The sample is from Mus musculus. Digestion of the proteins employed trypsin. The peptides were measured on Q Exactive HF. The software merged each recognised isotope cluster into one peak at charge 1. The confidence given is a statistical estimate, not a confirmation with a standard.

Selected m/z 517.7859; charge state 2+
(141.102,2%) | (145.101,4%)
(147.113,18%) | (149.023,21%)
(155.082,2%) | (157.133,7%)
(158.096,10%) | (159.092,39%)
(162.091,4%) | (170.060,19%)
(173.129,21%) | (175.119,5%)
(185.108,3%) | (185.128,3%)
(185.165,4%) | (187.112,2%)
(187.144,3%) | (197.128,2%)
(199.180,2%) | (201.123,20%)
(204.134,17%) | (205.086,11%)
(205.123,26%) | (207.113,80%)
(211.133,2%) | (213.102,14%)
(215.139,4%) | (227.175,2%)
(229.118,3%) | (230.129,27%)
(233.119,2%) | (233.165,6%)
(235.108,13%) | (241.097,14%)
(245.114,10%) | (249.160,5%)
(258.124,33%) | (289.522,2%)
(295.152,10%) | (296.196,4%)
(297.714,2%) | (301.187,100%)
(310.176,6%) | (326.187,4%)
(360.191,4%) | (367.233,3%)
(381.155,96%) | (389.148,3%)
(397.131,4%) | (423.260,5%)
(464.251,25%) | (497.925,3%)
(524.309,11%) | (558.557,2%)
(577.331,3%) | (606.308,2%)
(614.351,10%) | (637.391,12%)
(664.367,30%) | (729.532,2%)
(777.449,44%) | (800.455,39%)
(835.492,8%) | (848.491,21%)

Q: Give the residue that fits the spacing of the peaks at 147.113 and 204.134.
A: The step is 57.021; glycine (G) has residue mass 57.021 and matches it.

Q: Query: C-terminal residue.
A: It is lysine (K).

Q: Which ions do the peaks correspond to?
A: 301.19 y3, 777.45 y7, 159.09 imm. W, 258.12 b2, 664.37 y6, 230.13 a2, 464.25 y4, 848.49 y8, 147.11 y1, 204.13 y2, 577.33 y5

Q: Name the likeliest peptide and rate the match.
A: WAISLYPGK (99%)

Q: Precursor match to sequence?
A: From the calculated m/z, 517.7871, an error of -2.3 ppm follows.